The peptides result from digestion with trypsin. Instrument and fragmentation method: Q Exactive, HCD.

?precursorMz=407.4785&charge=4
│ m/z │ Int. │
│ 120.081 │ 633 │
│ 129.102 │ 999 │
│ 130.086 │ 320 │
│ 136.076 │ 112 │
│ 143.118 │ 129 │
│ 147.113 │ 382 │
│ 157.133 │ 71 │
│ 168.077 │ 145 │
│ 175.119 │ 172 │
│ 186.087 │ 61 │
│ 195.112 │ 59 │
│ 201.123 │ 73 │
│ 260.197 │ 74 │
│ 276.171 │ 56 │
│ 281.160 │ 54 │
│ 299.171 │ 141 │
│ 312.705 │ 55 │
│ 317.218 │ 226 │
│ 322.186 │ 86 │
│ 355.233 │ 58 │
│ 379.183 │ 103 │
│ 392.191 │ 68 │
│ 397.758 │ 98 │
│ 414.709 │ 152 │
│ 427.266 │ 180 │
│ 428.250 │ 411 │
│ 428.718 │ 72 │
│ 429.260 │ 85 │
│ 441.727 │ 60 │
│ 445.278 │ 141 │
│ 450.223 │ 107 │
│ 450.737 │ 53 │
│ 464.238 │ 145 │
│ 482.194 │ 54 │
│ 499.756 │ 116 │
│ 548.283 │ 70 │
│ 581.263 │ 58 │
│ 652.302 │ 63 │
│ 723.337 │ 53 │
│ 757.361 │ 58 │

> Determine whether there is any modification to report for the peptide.
No modifications to list.

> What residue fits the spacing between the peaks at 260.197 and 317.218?
The two peaks differ by 57.021; this matches glycine (G), residue mass 57.021.

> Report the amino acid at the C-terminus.
It is lysine (K).

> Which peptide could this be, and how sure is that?
1. FKNTHEVAAAIQGLK | confident, 99%

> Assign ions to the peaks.
129.10 → y1-H2O
120.08 → imm(F)
428.25 → y4-NH3
147.11 → y1
130.09 → y1-NH3
317.22 → y3
427.27 → y4-H2O
464.24 → b8(2+)
299.17 → internal-IQG
445.28 → y4
499.76 → b9(2+)
379.18 → b6(2+)
260.20 → y2
428.72 → b7(2+)
186.09 → internal-QG
757.36 → b6
276.17 → b2